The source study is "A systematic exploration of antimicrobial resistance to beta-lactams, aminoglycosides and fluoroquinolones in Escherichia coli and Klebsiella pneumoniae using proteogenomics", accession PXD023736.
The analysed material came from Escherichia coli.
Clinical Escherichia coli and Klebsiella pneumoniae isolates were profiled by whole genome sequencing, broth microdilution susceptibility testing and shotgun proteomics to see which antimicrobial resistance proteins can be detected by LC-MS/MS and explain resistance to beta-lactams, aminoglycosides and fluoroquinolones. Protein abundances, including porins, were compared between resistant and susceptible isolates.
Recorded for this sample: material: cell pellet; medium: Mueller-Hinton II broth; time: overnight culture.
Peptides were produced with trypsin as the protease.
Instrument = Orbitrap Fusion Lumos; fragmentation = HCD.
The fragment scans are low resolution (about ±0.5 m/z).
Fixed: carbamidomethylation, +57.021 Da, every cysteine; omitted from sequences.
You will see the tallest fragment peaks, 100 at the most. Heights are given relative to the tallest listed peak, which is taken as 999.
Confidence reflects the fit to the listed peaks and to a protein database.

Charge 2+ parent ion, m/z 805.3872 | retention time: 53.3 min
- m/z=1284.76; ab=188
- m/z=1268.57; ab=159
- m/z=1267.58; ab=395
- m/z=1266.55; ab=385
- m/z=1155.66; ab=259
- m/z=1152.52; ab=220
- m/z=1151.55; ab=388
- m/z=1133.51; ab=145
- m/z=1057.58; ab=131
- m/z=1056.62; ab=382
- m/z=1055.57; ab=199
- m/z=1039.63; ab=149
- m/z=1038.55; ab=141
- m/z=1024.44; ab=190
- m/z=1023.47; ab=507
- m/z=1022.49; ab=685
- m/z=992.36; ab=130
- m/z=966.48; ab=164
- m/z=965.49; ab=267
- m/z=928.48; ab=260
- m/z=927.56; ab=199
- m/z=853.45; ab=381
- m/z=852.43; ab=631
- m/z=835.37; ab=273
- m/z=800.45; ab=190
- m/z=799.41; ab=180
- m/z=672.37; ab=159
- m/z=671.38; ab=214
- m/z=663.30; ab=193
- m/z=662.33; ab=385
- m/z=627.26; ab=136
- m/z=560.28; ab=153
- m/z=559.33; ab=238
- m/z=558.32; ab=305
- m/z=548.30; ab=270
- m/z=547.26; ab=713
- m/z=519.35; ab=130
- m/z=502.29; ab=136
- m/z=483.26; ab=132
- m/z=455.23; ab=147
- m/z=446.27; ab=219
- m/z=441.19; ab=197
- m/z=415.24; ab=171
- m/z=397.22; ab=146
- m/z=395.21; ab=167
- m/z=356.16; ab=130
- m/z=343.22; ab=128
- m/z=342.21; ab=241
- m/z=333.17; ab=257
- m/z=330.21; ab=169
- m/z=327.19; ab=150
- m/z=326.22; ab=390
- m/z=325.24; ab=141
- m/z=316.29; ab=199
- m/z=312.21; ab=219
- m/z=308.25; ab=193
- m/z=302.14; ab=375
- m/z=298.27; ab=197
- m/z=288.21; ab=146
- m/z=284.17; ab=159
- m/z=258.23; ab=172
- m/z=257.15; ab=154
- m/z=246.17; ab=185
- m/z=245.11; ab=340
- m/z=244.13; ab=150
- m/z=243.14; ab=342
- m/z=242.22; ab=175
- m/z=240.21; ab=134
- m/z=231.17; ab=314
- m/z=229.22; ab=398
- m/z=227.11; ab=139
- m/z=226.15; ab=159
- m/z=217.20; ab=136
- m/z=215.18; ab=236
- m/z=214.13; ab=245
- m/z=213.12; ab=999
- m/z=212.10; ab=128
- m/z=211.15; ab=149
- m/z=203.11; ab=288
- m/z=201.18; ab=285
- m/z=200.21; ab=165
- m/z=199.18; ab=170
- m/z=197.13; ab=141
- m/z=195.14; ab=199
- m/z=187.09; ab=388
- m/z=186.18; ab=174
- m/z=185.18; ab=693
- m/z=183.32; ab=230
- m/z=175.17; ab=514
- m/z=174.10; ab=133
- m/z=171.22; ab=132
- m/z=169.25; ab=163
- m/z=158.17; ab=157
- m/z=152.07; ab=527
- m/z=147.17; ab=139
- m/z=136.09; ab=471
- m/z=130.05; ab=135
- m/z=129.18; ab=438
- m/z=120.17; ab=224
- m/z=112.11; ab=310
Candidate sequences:
- ETIDEGLW(kyn)DTLSAR - good
Modifications: oxidation to kynurenine on W8
Molecular formula: C68H108N18O27
Calculated monoisotopic mass: 1608.7631 Da
Error: -2.0 ppm
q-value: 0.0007
Protein's organism: Escherichia coli
Precursor neutral mass: 1608.760 Da
Stretches of unproven order: E1-T2
Fragment assignments: 175.17 y1+; 203.11 a2+; 213.12 b2-H2O+; 231.17 b2+; 246.17 y2+; 326.22 b3-H2O+; 333.17 y3+; 441.19 b4-H2O+; 446.27 y4+; 483.26 y8++; 547.26 y5+; 548.30 y5+ M+1; 627.26 b6-H2O+; 662.33 y6+; 663.30 y6+ M+1; 835.37 y7-NH3+; 852.43 y7+; 853.45 y7+ M+1; 965.49 y8+; 966.48 y8+ M+1; 1022.49 y9+; 1023.47 y9+ M+1; 1133.51 y10-H2O+; 1151.55 y10+; 1152.52 y10+ M+1; 1266.55 y11+